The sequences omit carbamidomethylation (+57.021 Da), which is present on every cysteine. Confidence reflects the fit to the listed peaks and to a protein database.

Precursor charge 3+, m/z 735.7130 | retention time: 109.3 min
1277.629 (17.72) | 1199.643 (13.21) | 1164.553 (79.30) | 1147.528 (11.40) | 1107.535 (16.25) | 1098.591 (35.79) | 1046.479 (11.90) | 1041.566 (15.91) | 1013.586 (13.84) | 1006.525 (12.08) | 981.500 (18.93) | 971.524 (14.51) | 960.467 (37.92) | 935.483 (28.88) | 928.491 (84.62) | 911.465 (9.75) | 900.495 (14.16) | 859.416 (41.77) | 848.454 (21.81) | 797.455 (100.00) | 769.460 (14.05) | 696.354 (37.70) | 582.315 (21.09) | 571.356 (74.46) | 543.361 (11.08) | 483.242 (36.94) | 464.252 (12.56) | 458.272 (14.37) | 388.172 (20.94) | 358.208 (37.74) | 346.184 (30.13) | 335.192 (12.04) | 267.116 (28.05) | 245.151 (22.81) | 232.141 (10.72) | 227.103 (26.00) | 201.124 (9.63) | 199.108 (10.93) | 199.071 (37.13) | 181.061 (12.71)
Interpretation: RSTILPEMIGFTYNVHNGR (secure, 99%)
Modifications: none
Elemental formula: C97H153N29O28S
Theoretical neutral mass: 2204.1161 Da
Precursor error: +0.5 ppm
Matched intensity: 73%
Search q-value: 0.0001
Protein match: Small ribosomal subunit protein uS19 (rpsS, P56026)
Residues whose order the peaks leave open: R1-S2, T3-I4, P6-E7, G18-R19
Fragment ions:
m/z 797.455: b7
m/z 928.491: b8
m/z 1164.553: y10
m/z 571.356: b5
m/z 859.416: y7
m/z 960.467: y8
m/z 696.354: y6
m/z 483.242: y4
m/z 1098.591: b10
m/z 346.184: y3
m/z 227.103: int(PE)
m/z 582.315: y5
m/z 981.500: y17++
m/z 1277.629: y11
m/z 1107.535: y9
m/z 1041.566: b9
m/z 458.272: b4
m/z 900.495: a8
m/z 769.460: a7
m/z 1013.586: a9
m/z 1147.528: y10-NH3
m/z 543.361: a5
m/z 199.108: int(PE-CO)
m/z 232.141: y2
m/z 911.465: b8-NH3

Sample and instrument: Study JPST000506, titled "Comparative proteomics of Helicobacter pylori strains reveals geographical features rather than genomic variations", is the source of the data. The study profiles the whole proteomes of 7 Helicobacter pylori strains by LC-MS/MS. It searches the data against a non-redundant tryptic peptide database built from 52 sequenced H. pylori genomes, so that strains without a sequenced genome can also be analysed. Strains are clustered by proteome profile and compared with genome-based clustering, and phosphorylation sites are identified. Conditions of this sample: organism: Helicobacter pylori. The digestion used trypsin.